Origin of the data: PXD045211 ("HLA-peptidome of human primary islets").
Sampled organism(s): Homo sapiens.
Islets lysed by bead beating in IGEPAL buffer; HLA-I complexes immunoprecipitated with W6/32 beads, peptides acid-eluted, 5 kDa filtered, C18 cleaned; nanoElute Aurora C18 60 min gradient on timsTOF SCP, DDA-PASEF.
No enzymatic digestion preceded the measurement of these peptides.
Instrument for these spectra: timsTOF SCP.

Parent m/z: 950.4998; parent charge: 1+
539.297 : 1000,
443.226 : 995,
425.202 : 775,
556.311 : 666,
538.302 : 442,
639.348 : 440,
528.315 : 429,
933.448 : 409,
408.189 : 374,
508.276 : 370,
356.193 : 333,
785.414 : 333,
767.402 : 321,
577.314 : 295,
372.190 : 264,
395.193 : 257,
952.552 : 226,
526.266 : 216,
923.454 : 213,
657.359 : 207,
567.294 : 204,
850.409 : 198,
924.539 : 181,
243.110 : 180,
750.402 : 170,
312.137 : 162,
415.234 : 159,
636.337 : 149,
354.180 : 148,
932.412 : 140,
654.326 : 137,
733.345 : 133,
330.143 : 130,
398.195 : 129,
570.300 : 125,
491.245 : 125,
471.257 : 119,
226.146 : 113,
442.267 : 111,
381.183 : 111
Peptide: SINGAITQF
Confidence in the match: 99%
Molecular formula: C42H67N11O14
Monoisotopic mass: 949.4869 Da
From protein: Zinc finger protein RFP (TRIM27, P14373)
Species: Homo sapiens
Residues the ladder does not order: S1-N3
Ion assignments:
| m/z | ion |
|---|---|
| 395.193 | y3 |
| 508.276 | y4 |
| 636.337 | y6 |
| 372.190 | b4 |
| 443.226 | b5 |
| 556.311 | b6 |
| 657.359 | b7 |
| 785.414 | b8 |
| 733.345 | y7-NH3 |
| 354.180 | b4-H2O |
| 538.302 | b6-H2O |
| 639.348 | b7-H2O |
| 767.402 | b8-H2O |
| 415.234 | a5 |
| 528.315 | a6 |
| 243.110 | int(NGA) |
| 356.193 | int(INGA) |